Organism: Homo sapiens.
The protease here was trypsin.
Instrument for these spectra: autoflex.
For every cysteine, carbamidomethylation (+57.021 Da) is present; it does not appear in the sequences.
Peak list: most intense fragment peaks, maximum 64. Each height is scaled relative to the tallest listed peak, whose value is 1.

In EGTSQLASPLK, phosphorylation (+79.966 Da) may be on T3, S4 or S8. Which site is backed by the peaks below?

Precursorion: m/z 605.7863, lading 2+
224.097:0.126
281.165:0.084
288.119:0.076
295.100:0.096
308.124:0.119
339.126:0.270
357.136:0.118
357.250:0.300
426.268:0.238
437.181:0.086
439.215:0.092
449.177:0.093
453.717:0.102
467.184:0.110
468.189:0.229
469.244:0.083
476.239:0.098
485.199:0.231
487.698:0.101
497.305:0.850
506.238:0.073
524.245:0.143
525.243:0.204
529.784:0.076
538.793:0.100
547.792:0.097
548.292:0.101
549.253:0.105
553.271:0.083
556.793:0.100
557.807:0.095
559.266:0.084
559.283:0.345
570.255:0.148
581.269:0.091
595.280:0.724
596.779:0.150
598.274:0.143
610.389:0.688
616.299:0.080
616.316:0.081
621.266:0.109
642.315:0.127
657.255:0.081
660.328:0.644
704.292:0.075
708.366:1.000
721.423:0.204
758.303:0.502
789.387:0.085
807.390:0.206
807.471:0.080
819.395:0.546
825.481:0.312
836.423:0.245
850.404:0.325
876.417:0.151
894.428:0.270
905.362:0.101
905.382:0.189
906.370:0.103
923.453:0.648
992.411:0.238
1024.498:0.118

The modification sits at S8, so the peptide is EGTSQLAS[+79.9663]PLK. Placement on S8 fits y5 at 595.280, y6 at 708.366 and y7 at 836.423; placement on S4 does not. With the modification on S8 there is a fit to y5 at 595.280, y6 at 708.366 and y8 at 923.453; with it on T3 there is not.

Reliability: high, 99%
Assigned peaks:
288.119	b3
357.136	b4-H2O
357.250	y3
426.268	y4-H3PO4
449.177	int(LAS[+79.9663]P)
453.717	y8-NH3^2
485.199	b5-H2O
497.305	y5-H3PO4
506.238	y4-H2O
524.245	y4
556.793	parent-H3PO4^2
595.280	y5
596.779	parent-H2O^2
598.274	b6-H2O
610.389	y6-H3PO4
616.299	b6
708.366	y6
819.395	y7-NH3
825.481	y8-H3PO4
836.423	y7
923.453	y8
1024.498	y9